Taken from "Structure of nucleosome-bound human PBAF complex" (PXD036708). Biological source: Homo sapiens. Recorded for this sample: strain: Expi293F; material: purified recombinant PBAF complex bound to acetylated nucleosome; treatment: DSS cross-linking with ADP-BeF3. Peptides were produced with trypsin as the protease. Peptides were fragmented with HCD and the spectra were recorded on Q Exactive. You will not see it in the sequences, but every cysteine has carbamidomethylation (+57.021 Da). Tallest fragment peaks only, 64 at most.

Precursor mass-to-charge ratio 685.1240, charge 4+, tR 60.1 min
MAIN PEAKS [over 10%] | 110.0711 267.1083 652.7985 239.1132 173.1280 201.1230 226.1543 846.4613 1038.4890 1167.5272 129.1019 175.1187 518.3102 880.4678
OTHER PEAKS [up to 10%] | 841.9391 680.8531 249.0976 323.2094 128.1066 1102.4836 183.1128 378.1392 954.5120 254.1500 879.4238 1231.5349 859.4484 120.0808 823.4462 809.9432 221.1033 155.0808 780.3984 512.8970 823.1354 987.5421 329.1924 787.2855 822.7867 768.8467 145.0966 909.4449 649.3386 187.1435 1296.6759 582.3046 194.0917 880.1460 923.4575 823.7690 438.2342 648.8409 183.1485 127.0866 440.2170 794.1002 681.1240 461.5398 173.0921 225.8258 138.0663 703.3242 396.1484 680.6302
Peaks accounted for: [(175.1187, "y1 +R"), (923.4575, "y7"), (680.8531, "y11^2"), (841.9391, "y14^2 +PPK"), (954.5120, "y16^2 +PK"), (822.7867, "y22^3"), (846.4613, "y23^3 +A"), (880.1460, "y24^3 +T"), (201.1230, "b2 +VT"), (859.4484, "y7-64"), (987.5421, "y8-64"), (1296.6759, "y11-64"), (648.8409, "y11-64^2"), (809.9432, "y14-64^2"), (183.1128, "b2-18"), (254.1500, "b3-18"), (173.1280, "a2"), (680.6302, "precursor-18^4"), (323.2094, "int. PKP"), (438.2342, "int. KPPD"), (649.3386, "y11-64^2 13C")]
Candidates, best first:
* VTASSGITIPKPPKPPDKPLM[Oxidation]PYMR [more likely than not]
* VTASSGITIPKPPKPPDKPLMPYM[Oxidation]R [less likely]
The site of the modification is ambiguous.
Source protein: SWI/SNF-related matrix-associated actin-dependent regulator of chromatin subfamily E member 1 (SMARCE1, Q969G3) | Protein positions: 51-75 | Species: Homo sapiens | Measured neutral mass: 2736.467 Da